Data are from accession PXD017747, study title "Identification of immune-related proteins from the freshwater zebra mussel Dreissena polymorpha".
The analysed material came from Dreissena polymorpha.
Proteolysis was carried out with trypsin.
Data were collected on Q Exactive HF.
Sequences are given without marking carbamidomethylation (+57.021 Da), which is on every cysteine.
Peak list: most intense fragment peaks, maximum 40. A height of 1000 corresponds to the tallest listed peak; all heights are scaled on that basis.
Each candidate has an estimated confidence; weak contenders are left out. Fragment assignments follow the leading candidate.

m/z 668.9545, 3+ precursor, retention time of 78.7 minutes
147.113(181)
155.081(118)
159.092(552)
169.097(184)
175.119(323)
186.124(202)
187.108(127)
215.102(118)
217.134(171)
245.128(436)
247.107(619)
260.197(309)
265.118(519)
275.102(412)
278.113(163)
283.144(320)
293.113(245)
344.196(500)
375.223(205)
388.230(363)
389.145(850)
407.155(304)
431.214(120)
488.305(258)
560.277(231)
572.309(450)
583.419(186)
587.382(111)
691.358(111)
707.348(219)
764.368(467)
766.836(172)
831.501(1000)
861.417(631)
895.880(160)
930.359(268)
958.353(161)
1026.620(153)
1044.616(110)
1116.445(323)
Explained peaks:
  159.092 immonium W
  175.119 y1
  187.108 a2
  215.102 b2
  388.230 y3
  431.214 y8 2+
  560.277 y5
  707.348 y6
  764.368 y7
  861.417 y8
  895.880 y15 2+
  930.359 a8
  958.353 b8
Leading candidate: VDEEGQFMWPGFGDNVR, carrying a sodium ion in place of a proton (+21.982 Da) at an undetermined site
Reliability: 90%
Source protein: phosphoenolpyruvate carboxykinase (GTP) (DPMN_174514, A0A9D4E6I1) | Species: Dreissena polymorpha